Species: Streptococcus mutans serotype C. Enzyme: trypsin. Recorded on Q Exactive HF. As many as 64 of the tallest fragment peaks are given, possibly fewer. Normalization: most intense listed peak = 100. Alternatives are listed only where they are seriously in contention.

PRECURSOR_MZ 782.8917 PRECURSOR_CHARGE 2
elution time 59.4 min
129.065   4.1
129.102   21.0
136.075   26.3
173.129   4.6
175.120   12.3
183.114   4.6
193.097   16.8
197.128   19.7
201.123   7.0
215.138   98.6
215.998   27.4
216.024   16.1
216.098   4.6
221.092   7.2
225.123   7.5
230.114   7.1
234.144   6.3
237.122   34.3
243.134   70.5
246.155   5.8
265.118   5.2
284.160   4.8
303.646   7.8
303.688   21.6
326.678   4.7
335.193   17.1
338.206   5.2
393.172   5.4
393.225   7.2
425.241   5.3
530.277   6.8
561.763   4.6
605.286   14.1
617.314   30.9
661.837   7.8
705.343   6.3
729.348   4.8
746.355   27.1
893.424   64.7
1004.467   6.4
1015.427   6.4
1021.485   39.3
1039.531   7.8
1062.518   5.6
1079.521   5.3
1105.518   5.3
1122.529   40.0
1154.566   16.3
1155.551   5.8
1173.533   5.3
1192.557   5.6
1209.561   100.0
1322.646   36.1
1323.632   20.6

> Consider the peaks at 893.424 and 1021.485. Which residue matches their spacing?
The observed gap, 128.061, agrees with the residue mass of glutamine (Q), 128.059.

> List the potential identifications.
EIISTQFESHFAR - near certain

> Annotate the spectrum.
1209.561: y10; 215.138: a2; 243.134: b2; 893.424: y7; 1122.529: y9; 1021.485: y8; 1322.646: y11; 617.314: y5; 746.355: y6; 605.286: y10^2; 175.120: y1; 661.837: y11^2; 225.123: b2-H2O; 393.225: y3; 230.114: int TQ; 201.123: int IS; 530.277: y4; 1004.467: y8-NH3; 246.155: y2; 1105.518: y9-NH3; 425.241: b4-H2O; 338.206: b3-H2O; 173.129: int IS-CO; 183.114: int IS-H2O; 561.763: y9^2

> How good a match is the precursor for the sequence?
The mass error is +0.4 ppm, as the calculated m/z is 782.8914.

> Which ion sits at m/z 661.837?
That peak, m/z 661.837, is y11^2: the last 11 residues (ISTQFESHFAR), charge 2+.

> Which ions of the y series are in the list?
y1, y2, y3, y4, y5, y6, y7, y8, y9, y10 and y11.

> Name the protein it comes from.
Aminopeptidase (IGS65_002615, A0AAX1K4D9), residues 114 to 126.